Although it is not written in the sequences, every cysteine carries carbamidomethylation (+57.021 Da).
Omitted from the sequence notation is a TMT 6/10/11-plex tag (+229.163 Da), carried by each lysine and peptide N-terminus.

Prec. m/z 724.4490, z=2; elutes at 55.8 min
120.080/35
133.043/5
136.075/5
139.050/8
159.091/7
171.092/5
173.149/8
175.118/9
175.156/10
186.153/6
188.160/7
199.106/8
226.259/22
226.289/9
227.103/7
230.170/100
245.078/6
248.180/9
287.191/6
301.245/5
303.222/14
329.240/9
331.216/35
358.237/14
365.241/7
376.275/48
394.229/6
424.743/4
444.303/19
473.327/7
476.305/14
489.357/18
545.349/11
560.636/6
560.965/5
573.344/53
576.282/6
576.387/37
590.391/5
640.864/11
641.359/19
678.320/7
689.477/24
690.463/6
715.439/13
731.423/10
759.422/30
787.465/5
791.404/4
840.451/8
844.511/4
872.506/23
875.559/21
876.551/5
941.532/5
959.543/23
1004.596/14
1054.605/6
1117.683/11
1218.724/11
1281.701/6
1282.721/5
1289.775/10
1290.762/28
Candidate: TLEWLSLK (confidence 99%)
Modified residues: only the fixed ones; Error: -1.2 ppm; Explained intensity: 58%; Cleavages seen: 7 of 7; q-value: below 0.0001; Organism: Homo sapiens; Measured neutral mass: 1446.883 Da
Ion assignments:
  159.09 imm. W
  230.17 intact tag
  303.22 a1+
  331.22 b1+
  376.28 y1+
  444.30 b2+
  489.36 y2+
  545.35 a3+
  573.34 b3+
  576.39 y3+
  689.48 y4+
  715.44 precursor-H2O++
  731.42 a4+
  759.42 b4+
  844.51 a5+
  872.51 b5+
  875.56 y5+
  941.53 b6-H2O+
  959.54 b6+
  1004.60 y6+
  1054.61 b7-H2O+
  1117.68 y7+

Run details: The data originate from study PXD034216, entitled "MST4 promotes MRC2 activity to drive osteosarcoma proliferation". The origin of the sample is Homo sapiens. The study examines how the kinase MST4 drives osteosarcoma cell proliferation. SaOS-2 osteosarcoma cells overexpressing MST4 were compared with empty-vector control cells (three dish replicates each) by TMT-labelled quantitative proteomics, with follow-up PRM validation and siRNA knockdown of candidate proteins. The sample: strain: SaOS-2; material: osteosarcoma cells; tmt mix: MST4 overexpression and empty vector control, three replicates each. The proteins underwent trypsin digestion. Instrument: Orbitrap Fusion; fragmentation: HCD.